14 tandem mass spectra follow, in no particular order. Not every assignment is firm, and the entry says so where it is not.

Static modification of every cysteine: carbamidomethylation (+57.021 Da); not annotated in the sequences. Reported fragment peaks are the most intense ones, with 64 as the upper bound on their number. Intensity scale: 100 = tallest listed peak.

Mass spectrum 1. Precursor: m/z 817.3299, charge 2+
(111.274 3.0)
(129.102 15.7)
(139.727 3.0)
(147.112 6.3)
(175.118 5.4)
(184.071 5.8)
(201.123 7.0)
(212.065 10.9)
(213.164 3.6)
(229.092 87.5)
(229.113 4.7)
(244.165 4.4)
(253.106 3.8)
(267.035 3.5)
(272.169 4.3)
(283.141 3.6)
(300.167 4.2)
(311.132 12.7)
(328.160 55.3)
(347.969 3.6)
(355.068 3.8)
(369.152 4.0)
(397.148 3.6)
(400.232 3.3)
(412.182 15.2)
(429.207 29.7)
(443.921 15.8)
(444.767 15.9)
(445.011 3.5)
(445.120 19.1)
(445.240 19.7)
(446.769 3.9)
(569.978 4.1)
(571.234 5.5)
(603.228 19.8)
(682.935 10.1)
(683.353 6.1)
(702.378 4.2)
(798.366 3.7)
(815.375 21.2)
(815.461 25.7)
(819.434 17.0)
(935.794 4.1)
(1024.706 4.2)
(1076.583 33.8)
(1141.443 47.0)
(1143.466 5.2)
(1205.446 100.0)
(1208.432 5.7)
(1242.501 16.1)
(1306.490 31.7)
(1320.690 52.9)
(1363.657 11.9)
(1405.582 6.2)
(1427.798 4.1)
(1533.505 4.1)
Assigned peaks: 147.11 y1, 1205.45 y9, 603.23 y9 2+, 1306.49 y10, 229.09 b2, 328.16 b3, 429.21 b4, 129.10 y1-H2O, 1141.44 y9-CH4SO, 1242.50 y10-CH4SO, 212.07 b2-NH3, 311.13 b3-NH3, 412.18 b4-NH3, 300.17 a3, 201.12 int. VT
Candidate: NNVTPDM[Oxidation]M[Oxidation]EEMYK
Conf.: very weak, 35%
Close rivals: NNVTPDMM[Oxidation]EEM[Oxidation]YK, very weak, 30%; NNVTPDM[Oxidation]MEEM[Oxidation]YK, very weak, 25%
From protein: Large ribosomal subunit protein uL18 (Rpl5, P47962)
Organism: Mus musculus

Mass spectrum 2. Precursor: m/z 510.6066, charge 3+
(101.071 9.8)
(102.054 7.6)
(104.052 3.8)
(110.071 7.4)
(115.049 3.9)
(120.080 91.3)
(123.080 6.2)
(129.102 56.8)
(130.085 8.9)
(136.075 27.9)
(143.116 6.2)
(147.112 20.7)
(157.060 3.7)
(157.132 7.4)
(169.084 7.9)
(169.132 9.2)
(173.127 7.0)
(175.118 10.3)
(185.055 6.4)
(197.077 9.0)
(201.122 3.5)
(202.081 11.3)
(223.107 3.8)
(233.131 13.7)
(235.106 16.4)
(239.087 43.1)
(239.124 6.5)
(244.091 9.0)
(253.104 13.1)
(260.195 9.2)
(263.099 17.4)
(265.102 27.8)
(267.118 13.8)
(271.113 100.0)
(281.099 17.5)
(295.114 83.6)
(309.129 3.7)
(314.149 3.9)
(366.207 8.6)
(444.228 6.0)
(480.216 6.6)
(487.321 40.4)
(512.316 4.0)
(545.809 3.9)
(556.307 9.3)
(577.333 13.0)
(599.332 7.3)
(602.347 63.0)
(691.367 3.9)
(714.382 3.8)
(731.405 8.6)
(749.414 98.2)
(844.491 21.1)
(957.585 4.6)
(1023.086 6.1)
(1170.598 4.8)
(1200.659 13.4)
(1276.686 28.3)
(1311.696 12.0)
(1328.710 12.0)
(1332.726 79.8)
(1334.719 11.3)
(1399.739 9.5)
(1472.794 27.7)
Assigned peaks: 175.12 y1, 731.41 y6, 366.21 y6 2+, 844.49 y7, 957.59 y8, 1200.66 y10, 1328.71 y11, 202.08 b2, 714.38 y6-NH3, 1311.70 y11-NH3, 185.06 b2-NH3, 101.07 Imm-Q
Candidate: SNQDQILNNLSKR
Conf.: strong, 90%
Modifications: none
From protein: Procollagen C-endopeptidase enhancer 1 (Pcolce, Q61398)
Organism: Mus musculus

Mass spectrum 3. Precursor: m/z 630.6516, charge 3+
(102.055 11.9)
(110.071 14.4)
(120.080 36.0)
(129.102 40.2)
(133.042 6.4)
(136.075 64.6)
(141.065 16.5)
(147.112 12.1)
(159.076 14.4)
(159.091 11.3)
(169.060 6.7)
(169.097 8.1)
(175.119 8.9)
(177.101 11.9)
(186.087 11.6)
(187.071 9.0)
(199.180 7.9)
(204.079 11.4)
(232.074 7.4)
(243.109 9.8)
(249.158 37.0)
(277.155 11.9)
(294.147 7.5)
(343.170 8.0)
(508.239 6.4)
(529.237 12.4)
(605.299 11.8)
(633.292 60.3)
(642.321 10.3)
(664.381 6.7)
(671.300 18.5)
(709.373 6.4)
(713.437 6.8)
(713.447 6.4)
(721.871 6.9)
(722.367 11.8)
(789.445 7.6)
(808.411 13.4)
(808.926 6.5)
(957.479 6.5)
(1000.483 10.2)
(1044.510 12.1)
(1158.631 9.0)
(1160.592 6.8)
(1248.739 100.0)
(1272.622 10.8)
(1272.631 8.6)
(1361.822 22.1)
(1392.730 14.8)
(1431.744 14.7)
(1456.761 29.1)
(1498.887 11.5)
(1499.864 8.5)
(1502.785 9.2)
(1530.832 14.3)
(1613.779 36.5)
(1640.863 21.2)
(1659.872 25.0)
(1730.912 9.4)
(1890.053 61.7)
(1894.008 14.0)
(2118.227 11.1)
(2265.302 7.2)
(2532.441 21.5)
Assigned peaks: 147.11 y1, 957.48 y8, 1044.51 y9, 1272.62 y11, 721.87 y13 2+, 1613.78 y15, 277.16 b2, 129.10 y1-H2O, 249.16 a2, 243.11 int. GNA, 120.08 Imm-F, 136.08 Imm-Y, 722.37 y13 2+ 13C
Candidate: YLGNAVDLSSFDFRTGK
Conf.: strong, 90%
Modifications: none

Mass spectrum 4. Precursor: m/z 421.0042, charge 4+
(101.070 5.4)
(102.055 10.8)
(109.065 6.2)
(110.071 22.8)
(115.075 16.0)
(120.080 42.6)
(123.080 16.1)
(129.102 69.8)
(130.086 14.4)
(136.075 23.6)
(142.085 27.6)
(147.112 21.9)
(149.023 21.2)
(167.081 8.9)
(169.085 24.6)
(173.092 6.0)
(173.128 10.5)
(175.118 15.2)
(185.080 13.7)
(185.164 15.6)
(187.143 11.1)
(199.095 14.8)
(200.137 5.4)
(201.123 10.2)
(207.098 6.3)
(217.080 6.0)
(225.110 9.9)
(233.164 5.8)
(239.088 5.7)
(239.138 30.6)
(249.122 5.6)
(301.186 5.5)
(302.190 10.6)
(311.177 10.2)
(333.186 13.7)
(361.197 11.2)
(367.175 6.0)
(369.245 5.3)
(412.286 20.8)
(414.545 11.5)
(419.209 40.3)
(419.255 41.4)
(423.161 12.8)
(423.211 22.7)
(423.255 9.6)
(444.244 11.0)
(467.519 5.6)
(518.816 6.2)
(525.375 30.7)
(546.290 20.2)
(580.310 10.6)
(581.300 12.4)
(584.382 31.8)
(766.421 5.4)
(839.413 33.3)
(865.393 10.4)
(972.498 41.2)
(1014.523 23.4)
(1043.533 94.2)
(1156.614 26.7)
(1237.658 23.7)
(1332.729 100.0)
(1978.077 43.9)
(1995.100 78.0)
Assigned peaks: 147.11 y1, 584.38 y5, 972.50 y8, 1043.53 y9, 1156.61 y10, 200.14 b2, 412.29 b4, 525.38 b5, 129.10 y1-H2O, 130.09 y1-NH3
Candidate: AKLVILANNCPALRK
Conf.: very strong, 99%
Modifications: only the fixed ones

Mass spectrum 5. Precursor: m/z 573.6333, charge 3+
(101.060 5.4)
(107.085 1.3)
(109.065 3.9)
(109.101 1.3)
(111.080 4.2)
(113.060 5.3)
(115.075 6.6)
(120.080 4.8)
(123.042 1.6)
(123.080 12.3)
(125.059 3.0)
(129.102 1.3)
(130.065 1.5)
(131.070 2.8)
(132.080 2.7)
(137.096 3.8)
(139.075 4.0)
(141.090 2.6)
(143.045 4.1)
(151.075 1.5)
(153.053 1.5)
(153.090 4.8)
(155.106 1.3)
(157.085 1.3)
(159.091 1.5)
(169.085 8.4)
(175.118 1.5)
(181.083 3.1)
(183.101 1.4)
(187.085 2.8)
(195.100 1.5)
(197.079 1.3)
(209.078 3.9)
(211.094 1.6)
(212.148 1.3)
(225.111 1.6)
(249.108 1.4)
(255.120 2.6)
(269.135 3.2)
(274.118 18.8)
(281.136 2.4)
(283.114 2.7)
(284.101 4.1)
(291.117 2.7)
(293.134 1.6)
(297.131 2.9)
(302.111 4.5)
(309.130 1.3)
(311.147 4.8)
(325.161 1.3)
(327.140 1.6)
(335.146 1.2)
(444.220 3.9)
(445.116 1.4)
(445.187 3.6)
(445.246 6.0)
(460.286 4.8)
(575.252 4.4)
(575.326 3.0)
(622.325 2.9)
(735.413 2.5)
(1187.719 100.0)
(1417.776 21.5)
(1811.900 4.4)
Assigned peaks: 175.12 y1, 460.29 y4, 1187.72 y10, 1417.78 y12, 302.11 b2, 284.10 b2-H2O, 274.12 a2, 120.08 Imm-F, 159.09 Imm-W
Candidate: DWDDPRLFTLTALR
Conf.: strong, 85%
Modifications: none

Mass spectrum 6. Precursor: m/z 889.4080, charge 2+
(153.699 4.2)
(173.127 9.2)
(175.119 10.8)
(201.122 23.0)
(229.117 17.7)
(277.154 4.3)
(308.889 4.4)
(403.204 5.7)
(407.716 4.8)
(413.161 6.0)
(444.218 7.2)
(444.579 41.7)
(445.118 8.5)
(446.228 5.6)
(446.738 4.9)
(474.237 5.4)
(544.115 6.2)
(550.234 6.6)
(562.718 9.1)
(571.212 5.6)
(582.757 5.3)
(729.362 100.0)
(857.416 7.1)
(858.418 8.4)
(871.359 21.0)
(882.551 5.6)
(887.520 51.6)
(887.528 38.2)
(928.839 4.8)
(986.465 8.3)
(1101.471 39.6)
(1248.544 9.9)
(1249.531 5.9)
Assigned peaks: 175.12 y1, 403.20 y4, 474.24 y5, 729.36 y8, 857.42 y9, 986.47 y10, 1101.47 y11, 1248.54 y12, 201.12 b2, 173.13 a2
Candidate: SITNNFDEQPASAGGNR
Conf.: very strong, 99%
Modifications: none
From protein: Interleukin-1 receptor-associated kinase 4 (Irak4, Q8R4K2)
Organism: Mus musculus

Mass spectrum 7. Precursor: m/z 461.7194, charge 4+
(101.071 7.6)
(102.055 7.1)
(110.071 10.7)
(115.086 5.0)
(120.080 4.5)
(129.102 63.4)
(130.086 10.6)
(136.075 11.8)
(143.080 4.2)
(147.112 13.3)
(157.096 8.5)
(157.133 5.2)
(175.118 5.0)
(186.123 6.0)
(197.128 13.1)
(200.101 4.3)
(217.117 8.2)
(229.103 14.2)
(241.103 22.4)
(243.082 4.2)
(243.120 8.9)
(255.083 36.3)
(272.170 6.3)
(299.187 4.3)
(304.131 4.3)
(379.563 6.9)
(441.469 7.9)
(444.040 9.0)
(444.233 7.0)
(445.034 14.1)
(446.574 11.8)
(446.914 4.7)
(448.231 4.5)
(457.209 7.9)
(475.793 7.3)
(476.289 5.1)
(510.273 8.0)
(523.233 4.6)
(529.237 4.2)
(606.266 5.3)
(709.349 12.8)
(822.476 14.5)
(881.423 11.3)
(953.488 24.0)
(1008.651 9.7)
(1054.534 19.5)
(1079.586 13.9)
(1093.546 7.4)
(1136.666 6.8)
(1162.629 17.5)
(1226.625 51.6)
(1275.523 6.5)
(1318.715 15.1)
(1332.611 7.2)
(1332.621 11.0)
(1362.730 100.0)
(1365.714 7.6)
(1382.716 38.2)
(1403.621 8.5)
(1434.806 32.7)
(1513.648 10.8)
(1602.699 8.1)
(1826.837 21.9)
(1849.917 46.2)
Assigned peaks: 175.12 y1, 448.23 y3, 1275.52 y9, 1403.62 y10, 1602.70 y12, 1513.65 y11-H2O, 101.07 a1, 457.21 prec-H2O 4+, 136.08 Imm-Y
Candidate: QLAQKYNCDKM[Oxidation]ICR
Conf.: strong, 90%
Modifications: oxidation on M11

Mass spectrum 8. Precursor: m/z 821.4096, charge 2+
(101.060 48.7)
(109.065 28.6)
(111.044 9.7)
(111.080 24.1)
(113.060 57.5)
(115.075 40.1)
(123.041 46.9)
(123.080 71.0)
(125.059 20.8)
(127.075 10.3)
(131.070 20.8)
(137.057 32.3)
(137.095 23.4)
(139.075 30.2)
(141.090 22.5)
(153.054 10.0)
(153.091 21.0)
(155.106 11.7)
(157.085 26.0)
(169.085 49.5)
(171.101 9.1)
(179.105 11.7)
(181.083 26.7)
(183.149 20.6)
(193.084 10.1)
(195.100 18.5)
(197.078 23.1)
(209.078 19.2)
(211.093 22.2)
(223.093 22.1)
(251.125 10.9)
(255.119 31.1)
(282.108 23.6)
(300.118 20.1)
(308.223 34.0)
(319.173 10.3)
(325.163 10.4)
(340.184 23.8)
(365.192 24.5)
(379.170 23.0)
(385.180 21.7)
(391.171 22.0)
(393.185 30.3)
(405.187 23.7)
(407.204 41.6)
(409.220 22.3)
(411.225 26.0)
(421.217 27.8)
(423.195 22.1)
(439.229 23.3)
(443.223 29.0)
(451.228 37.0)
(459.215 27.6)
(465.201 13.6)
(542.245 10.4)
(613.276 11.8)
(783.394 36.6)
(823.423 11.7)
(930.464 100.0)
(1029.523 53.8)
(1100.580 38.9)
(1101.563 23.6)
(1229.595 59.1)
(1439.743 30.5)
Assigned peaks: 930.46 y8, 1100.58 y10, 405.19 b3, 542.25 b4
Candidate: TRM[Oxidation]HGLNDALDNLR
Conf.: weak, 60%

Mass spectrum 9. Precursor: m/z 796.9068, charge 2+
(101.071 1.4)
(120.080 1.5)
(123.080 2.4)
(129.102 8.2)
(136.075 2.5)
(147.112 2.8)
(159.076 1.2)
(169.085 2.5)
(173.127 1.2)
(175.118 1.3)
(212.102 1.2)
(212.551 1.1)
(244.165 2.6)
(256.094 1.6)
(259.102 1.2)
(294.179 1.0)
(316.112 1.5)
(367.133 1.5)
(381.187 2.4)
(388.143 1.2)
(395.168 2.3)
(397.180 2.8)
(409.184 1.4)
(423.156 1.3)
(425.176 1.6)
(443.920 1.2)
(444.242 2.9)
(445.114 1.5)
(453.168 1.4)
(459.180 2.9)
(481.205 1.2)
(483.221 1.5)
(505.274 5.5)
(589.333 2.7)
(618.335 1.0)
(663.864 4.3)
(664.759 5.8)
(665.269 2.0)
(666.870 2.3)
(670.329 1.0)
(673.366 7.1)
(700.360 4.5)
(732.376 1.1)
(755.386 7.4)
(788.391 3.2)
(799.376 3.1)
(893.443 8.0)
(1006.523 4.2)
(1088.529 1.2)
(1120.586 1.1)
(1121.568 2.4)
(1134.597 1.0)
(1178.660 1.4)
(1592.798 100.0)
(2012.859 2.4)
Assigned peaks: 147.11 y1, 294.18 y2, 505.27 y4, 673.37 y6, 893.44 y8, 1006.52 y9, 732.38 y14 2+, 388.14 b4, 459.18 b5, 700.36 b7, 1088.53 b11, 129.10 y1-H2O, 256.09 b3-H2O, 788.39 prec-NH3 2+, 1592.80 prec, 259.10 int. SGN, 120.08 Imm-F, 136.08 Imm-Y
Candidate: [Acetyl]-SSGNAKIGYPAPNFK
Conf.: very strong, 99%
Modifications: acetylation on the N-terminus
From protein: Peroxiredoxin-1 (Prdx1, P35700)
Organism: Mus musculus

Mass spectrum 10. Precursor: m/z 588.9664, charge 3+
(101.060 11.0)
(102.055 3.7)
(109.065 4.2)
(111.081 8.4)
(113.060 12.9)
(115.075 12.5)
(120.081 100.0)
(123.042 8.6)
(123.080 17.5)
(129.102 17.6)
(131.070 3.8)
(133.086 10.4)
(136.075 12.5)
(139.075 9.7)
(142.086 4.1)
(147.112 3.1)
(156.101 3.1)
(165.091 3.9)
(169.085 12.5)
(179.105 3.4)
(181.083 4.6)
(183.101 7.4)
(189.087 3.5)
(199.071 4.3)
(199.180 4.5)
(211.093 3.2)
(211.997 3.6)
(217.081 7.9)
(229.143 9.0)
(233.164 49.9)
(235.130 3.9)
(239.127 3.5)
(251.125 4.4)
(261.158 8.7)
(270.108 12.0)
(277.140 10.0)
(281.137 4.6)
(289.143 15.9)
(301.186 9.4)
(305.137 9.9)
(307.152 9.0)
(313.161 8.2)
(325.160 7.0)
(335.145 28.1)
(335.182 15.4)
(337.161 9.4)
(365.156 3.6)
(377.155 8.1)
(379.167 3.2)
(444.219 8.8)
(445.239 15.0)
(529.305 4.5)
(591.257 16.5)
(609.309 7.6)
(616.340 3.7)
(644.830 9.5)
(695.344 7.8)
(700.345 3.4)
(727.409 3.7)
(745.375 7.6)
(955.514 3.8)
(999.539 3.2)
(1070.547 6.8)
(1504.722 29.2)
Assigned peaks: 727.41 y6, 955.51 y8, 1070.55 y9, 609.31 y10 2+, 644.83 y11 2+, 1504.72 y13, 261.16 b2, 233.16 a2, 120.08 Imm-F
Candidate: FLDTAFDLDAFKKFS
Conf.: strong, 90%
Modifications: none
From protein: 2-oxoglutarate dehydrogenase complex component E1 (Ogdh, Q60597)
Organism: Mus musculus

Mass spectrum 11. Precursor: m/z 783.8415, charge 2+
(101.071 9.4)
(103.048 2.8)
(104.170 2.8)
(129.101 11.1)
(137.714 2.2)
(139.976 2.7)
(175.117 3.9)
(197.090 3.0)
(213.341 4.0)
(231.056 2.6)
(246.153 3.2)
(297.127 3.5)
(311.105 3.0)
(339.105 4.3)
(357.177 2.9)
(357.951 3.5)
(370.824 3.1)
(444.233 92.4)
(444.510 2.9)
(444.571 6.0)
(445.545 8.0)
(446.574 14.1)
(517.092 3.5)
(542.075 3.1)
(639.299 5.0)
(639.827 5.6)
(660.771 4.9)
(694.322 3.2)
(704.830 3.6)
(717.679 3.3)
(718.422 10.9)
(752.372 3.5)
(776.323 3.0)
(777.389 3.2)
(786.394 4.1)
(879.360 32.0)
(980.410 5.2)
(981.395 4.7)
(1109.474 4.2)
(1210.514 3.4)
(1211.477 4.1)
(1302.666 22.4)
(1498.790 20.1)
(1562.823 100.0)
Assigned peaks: 175.12 y1, 246.15 y2, 879.36 y7, 980.41 y8, 1109.47 y9, 1210.51 y10, 357.18 b3, 660.77 y11-H2O 2+, 101.07 Imm-Q
Candidate: VEQTETPEM[Oxidation]MEAR
Conf.: weak, 45%
Close rivals: VEQTETPEMM[Oxidation]EAR, weak, 45%

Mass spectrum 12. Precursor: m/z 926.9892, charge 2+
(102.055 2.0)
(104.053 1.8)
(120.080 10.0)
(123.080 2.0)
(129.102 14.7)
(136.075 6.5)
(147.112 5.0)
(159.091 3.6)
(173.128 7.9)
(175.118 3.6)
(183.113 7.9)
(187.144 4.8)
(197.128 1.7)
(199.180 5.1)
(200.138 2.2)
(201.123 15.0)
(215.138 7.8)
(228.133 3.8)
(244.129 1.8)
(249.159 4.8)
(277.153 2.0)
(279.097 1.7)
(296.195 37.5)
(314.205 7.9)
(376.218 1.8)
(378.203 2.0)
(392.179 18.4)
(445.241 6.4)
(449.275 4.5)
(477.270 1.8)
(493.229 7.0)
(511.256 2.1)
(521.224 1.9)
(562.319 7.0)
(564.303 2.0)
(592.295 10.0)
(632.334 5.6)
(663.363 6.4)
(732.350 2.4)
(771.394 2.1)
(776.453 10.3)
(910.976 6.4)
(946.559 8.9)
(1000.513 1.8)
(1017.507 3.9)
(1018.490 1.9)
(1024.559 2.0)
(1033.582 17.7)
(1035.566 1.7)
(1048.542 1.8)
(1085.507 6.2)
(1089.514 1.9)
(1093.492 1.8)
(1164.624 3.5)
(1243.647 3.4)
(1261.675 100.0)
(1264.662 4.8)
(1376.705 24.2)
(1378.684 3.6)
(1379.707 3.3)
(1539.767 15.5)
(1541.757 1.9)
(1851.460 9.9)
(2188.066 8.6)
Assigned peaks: 147.11 y1, 376.22 y3, 562.32 y5, 663.36 y6, 776.45 y7, 946.56 y9, 1033.58 y10, 1164.62 y11, 1261.68 y12, 1376.71 y13, 1539.77 y14, 201.12 b2, 314.21 b3, 477.27 b4, 592.30 b5, 1378.68 b13, 129.10 y1-H2O, 183.11 b2-H2O, 296.20 b3-H2O, 173.13 a2, 449.28 a4, 564.30 a5, 187.14 int. TL-CO, 197.13 int. TL-H2O, 200.14 int. VQ-CO, 215.14 int. TL, 228.13 int. VQ, 249.16 int. LY-CO, 277.15 int. LY, 279.10 int. YD, 378.20 int. TLY, 392.18 int. LYD, 493.23 int. TLYD, 104.05 Imm-M, 136.08 Imm-Y
Candidate: VTLYDPMSGILTSVQTK
Conf.: very strong, 99%
Modifications: none
From protein: E3 ubiquitin-protein ligase NEDD4 (Nedd4, P46935)
Organism: Mus musculus

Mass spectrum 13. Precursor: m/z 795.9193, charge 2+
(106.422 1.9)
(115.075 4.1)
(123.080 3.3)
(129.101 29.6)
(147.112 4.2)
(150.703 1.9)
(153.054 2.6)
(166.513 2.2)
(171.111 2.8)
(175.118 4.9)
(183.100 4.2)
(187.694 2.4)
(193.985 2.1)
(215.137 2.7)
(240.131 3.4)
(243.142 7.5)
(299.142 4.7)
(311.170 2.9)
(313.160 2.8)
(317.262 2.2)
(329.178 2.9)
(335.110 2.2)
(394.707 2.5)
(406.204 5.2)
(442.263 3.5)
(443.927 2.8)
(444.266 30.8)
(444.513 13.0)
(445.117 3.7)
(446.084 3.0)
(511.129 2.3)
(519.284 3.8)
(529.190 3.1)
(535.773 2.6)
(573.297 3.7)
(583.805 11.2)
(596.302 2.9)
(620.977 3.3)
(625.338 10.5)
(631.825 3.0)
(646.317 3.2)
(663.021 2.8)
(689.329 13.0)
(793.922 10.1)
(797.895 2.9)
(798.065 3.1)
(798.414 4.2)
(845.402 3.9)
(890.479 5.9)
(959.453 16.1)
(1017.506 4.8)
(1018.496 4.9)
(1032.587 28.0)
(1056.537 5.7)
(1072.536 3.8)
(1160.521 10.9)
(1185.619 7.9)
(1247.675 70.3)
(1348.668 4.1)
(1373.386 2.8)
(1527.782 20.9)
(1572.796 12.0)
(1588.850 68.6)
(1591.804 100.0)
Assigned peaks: 175.12 y1, 689.33 y6, 845.40 y8, 959.45 y9, 1072.54 y10, 1185.62 y11, 1348.67 y12, 243.14 b2, 406.20 b3, 519.28 b4, 535.77 b10-NH3 2+
Candidate: NKYLINGVNANNTR
Conf.: strong, 90%
Modifications: none

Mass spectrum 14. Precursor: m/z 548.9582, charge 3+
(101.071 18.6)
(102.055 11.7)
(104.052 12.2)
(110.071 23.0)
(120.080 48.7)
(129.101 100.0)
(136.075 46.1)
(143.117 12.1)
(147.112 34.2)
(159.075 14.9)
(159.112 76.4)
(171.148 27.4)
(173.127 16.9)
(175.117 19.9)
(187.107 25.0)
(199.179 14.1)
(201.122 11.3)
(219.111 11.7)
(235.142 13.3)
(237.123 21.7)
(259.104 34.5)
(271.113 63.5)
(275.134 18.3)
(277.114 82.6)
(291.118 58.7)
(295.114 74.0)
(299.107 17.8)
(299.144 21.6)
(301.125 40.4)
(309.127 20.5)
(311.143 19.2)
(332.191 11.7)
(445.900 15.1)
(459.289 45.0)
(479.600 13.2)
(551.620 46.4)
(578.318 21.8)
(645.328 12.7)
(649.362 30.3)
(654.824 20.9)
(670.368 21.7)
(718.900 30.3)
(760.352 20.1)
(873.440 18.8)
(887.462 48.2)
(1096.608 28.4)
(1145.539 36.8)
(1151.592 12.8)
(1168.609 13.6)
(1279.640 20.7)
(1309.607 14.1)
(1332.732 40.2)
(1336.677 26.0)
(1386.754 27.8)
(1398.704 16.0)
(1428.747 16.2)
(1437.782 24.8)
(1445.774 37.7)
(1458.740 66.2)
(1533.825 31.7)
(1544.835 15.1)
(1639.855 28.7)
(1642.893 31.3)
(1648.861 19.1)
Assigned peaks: 175.12 y1, 645.33 y5, 760.35 y6, 873.44 y7, 1458.74 y12, 187.11 b2, 1096.61 y9-H2O, 159.11 a2, 101.07 Imm-Q, 102.06 Imm-E
Candidate: SVTENKLLDQDLNR
Conf.: strong, 90%
Modifications: none
From protein: Processing of 1, ribonuclease P/MRP family, (S. cerevisiae) (Pop1, Q8K205)
Organism: Mus musculus

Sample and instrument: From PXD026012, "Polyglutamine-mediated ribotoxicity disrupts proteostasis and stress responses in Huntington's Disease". Species listed for the study: Homo sapiens and Mus musculus. The protease here was trypsin. These are deconvoluted peaks, so an ion of higher charge, the precursor included, can appear at its 1+ m/z.